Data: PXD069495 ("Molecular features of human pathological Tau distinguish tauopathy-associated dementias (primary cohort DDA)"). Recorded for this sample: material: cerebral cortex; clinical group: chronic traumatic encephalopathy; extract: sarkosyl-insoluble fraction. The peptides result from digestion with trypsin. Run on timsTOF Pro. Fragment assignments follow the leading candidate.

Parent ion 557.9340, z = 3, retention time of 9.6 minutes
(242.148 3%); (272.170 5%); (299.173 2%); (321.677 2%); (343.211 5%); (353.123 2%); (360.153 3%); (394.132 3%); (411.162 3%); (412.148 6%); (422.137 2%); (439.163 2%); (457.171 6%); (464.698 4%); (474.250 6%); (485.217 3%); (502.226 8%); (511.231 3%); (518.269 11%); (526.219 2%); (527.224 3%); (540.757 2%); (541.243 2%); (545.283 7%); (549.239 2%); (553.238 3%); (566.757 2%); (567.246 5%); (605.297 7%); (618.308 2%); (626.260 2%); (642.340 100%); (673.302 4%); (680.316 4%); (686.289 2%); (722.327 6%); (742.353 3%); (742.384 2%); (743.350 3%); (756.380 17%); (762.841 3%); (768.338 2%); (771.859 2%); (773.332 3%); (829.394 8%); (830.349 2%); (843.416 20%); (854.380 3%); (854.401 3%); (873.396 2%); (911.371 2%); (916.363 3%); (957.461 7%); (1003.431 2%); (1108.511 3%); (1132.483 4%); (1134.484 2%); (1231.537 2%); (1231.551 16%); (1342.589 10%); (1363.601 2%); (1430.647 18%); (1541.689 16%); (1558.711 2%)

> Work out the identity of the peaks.
518.269 -> y4, 605.297 -> y5, 742.353 -> y6, 829.394 -> y7, 1003.431 -> y8, 502.226 -> y8²⁺, 1132.483 -> y9, 1231.551 -> y10, 680.316 -> y11²⁺, 1430.647 -> y12, 1558.711 -> y13, 242.148 -> b2, 843.416 -> b7, 1342.589 -> y11-NH3, 1541.689 -> y13-NH3, 299.173 -> int. AQV

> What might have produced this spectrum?
LQAQVEC(pam)SHSSQQR (very strong, 99%)

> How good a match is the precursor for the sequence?
We calculate m/z 557.9338, so the error is +0.4 ppm.

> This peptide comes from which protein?
Golgin subfamily A member 3 (GOLGA3, Q08378), residues 449 to 462.